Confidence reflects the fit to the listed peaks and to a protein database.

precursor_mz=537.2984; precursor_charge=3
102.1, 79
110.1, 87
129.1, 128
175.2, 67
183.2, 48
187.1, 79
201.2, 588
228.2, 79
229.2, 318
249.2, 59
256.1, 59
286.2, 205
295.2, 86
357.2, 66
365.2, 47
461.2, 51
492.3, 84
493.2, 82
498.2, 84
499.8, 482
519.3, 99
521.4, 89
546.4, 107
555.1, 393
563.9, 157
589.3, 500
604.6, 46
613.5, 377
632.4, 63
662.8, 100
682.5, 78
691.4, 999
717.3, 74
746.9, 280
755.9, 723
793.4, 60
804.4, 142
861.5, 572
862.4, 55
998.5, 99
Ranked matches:
1. VEGVVQHGSKPGLFR (0.99)
Modifications: none
Calculated monoisotopic mass: 1608.8736 Da
Intensity explained: 79%
Bond coverage: 12 of 14
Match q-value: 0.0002
Observed mass: 1608.873 Da
Stretches of unproven order: G12-F14
Peak labels: 691.4 is y13++ | 755.9 is y14++ | 201.2 is a2 | 861.5 is y8 | 589.3 is y5 | 499.8 is y9++ | 613.5 is y11++ | 229.2 is b2 | 746.9 is y14-H2O++ | 286.2 is b3 | 563.9 is y10++ | 804.4 is y7 | 662.8 is y12++ | 998.5 is y9 | 110.1 is imm. H | 295.2 is y5++ | 492.3 is y4 | 682.5 is y13-H2O++ | 717.3 is y6 | 175.2 is y1 | 357.2 is a4 | 862.4 is y8 13C

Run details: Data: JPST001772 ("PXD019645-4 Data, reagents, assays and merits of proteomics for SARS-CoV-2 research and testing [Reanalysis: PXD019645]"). For digestion, trypsin was used. Acquisition instrument: Orbitrap Fusion Lumos. The fragment scans are low resolution (about ±0.5 m/z).